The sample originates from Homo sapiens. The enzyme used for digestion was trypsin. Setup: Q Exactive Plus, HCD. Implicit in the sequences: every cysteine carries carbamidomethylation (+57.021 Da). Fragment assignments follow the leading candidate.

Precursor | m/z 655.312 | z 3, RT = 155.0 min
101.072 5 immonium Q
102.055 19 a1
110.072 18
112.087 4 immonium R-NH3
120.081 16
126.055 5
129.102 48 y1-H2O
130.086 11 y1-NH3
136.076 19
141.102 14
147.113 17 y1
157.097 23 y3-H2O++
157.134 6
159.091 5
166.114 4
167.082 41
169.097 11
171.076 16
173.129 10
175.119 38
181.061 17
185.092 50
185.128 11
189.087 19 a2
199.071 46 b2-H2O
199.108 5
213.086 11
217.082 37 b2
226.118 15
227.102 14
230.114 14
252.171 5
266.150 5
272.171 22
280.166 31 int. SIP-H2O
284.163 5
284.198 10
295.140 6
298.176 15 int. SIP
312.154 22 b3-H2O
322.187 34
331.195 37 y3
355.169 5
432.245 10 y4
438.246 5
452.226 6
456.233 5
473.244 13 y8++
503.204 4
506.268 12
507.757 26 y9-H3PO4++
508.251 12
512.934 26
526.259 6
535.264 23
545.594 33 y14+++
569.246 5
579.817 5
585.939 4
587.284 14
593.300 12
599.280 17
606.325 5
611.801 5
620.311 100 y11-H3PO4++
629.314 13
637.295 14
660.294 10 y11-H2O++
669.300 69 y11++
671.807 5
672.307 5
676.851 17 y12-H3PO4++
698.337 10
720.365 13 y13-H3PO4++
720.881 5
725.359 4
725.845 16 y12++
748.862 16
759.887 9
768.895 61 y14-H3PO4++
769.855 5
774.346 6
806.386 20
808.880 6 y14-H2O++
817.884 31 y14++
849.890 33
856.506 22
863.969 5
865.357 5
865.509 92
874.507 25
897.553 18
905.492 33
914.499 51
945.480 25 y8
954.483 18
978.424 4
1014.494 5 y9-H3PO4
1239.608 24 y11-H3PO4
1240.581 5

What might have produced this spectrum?
* ESIPSLPQS(ph)PMRETPSK - 99%